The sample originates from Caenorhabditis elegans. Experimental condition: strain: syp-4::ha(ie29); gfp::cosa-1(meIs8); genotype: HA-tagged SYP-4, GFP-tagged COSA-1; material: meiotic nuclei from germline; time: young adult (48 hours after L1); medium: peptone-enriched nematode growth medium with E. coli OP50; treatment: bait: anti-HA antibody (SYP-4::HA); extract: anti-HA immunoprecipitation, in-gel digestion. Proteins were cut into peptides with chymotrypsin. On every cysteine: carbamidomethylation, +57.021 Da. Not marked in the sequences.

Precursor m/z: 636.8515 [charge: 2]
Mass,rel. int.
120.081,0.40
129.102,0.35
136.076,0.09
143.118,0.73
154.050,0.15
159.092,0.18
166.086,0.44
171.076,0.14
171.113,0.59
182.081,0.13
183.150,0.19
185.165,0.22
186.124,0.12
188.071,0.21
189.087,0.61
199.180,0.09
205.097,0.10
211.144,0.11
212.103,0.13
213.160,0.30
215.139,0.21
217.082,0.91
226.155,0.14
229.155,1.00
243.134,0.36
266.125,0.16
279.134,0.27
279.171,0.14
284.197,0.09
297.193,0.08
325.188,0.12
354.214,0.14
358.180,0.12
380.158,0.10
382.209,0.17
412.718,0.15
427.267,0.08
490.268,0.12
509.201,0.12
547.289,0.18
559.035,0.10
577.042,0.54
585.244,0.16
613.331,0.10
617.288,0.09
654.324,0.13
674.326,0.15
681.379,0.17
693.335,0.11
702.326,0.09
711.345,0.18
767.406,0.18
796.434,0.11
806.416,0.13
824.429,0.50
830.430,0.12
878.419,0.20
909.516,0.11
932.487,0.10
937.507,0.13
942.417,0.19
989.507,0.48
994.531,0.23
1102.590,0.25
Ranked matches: {"AVIGKQEGPGGLF": "confident"}
Mass error: +0.8 ppm
Bonds covered: 8 of 12
From protein: Mitochondrial carrier (mtch-1, H2KYJ5)
Fragment annotation:
| m/z | ion |
|---|---|
| 143.118 | a2+ |
| 171.113 | b2+ |
| 989.507 | y10+ |
| 166.086 | y1+ |
| 120.081 | immonium F |
| 1102.590 | y11+ |
| 994.531 | b11+ |
| 547.289 | y6+ |
| 279.171 | y2+ |
| 937.507 | b10+ |
| 212.103 | internal-GPG |
| 325.188 | internal-PGGL |
| 490.268 | y5+ |
| 909.516 | a10+ |
| 932.487 | y9+ |
| 284.197 | b3+ |
| 427.267 | internal-IGKQ |